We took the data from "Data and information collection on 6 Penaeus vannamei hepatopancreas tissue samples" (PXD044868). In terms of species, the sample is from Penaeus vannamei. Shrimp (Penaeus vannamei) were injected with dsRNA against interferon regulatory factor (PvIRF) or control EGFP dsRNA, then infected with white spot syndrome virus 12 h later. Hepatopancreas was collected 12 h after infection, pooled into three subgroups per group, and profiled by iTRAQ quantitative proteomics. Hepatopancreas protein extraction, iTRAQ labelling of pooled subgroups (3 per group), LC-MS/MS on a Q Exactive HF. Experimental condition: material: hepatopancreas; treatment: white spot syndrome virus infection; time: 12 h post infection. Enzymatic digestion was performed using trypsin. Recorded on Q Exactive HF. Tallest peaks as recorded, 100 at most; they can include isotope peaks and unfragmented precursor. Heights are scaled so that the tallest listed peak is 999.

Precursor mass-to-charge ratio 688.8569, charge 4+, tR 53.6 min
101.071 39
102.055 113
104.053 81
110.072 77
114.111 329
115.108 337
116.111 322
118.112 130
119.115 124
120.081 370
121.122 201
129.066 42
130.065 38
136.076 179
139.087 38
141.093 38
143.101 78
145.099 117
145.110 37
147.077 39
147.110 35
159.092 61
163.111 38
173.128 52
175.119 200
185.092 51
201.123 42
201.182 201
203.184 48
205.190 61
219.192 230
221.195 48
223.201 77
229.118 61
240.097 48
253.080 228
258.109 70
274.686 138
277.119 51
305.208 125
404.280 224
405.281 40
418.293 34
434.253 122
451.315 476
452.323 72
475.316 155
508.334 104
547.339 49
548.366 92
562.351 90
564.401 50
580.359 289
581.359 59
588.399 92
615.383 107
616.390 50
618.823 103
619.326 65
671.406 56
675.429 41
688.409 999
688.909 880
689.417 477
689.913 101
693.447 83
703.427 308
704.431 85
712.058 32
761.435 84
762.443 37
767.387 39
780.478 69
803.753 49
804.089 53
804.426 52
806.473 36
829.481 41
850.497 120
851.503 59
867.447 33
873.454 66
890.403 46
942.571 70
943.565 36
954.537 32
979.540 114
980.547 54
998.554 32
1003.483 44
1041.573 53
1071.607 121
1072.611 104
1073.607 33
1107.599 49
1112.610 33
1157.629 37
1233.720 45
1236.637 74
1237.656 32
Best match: [iTRAQ8plex]-VALDFEQEMTTAASSSSLEK[iTRAQ8plex], 99%
PTMs: an iTRAQ 8-plex tag on the N-terminus and an iTRAQ 8-plex tag on K20; Molecular formula: C104[13C]14H194N28[15N]2O42S; Mass error: -4.1 ppm; Intensity explained: 38%; Bonds covered: 16 of 19; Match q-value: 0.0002; Precursor neutral mass: 2751.398 Da; Cleavage: one end was not made by the enzyme
Identified fragments:
101.07  imm. Q
102.06  imm. E
104.05  imm. M
114.11  tag reporter
115.11  tag reporter
116.11  tag reporter
118.11  tag reporter
119.12  tag reporter
121.12  tag reporter
404.28  b(1)
405.28  b(1) iso1
434.25  y(5)(2+)
451.32  y(1)
452.32  y(1) iso1
475.32  b(2)
562.35  y(2)-H2O
580.36  y(2)
581.36  y(2) iso1
588.40  b(3)
675.43  y(3)-H2O
693.45  y(3)
703.43  b(4)
704.43  b(4) iso1
780.48  y(4)
850.50  b(5)
851.50  b(5) iso1
954.54  y(6)
979.54  b(6)
980.55  b(6) iso1
1041.57  y(7)
1107.60  b(7)
1112.61  y(8)
1236.64  b(8)